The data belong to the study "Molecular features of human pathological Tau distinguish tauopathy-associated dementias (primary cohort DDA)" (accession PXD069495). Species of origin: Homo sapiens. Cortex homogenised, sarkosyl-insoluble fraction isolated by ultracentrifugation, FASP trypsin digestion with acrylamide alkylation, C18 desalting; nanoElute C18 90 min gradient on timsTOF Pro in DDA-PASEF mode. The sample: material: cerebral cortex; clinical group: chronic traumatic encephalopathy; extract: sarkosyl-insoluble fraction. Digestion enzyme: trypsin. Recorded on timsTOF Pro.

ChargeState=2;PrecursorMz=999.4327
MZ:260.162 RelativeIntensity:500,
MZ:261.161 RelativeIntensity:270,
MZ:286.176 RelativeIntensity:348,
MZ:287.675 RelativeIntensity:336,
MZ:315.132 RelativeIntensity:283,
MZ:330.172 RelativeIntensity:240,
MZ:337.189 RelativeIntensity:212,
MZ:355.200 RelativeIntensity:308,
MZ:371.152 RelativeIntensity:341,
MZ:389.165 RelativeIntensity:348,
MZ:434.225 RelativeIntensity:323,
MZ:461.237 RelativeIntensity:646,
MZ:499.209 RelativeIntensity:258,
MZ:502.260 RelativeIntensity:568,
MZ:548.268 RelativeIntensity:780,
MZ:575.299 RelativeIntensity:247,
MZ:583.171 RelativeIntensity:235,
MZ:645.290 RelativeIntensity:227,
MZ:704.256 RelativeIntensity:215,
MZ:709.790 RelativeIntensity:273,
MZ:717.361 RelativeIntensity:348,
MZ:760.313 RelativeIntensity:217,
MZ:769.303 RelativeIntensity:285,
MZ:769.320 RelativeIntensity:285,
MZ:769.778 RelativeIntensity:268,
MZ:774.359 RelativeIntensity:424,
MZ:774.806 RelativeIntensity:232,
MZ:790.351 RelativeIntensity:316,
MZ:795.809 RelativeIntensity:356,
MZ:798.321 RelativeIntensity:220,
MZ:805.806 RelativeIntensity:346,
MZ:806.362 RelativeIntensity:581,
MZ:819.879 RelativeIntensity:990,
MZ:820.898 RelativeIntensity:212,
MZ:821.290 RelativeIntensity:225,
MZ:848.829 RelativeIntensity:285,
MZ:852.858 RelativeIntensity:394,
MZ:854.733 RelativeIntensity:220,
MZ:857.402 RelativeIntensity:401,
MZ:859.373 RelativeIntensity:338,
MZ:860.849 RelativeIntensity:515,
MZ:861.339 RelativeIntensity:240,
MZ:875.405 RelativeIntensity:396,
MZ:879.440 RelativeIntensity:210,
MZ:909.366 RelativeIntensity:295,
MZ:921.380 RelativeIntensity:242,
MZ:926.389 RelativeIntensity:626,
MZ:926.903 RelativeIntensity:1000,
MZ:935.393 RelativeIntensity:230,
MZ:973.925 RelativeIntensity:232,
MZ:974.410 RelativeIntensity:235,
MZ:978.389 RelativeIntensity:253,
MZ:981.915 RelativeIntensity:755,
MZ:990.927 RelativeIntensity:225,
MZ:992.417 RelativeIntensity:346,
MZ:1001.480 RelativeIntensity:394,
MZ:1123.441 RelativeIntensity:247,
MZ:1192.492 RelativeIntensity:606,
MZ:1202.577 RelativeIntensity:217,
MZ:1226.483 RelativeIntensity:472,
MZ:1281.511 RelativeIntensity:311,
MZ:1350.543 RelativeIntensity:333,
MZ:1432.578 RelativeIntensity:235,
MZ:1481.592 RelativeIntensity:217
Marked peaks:
- 260.162: y2+
- 286.176: b3+
- 355.200: b4-H2O+
- 461.237: y4+
- 502.260: b5+
- 548.268: y5+
- 645.290: y6-NH3+
- 774.359: b8+
- 806.362: y8+
- 857.402: b9-H2O+
- 875.405: b9+
- 921.380: y9+
- 990.927: precursor-NH3++
- 1123.441: y11+
- 1192.492: b12+
- 1281.511: y13+
- 1432.578: b15-H2O+
Possible sequences: {"ALTSETNGTDSN(+0.98)GSNSSNIQ": "fairly high, 95%"}
PTMs: deamidation on N12
Calculated monoisotopic mass: 1996.8458 Da
Bonds covered: 10 of 19
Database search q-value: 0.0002
Precursor neutral mass: 1996.851 Da
Residues whose order the peaks leave open: A1-T3, S4-E5, T6-N7, D10-S11, G13-N15, S17-N18, I19-Q20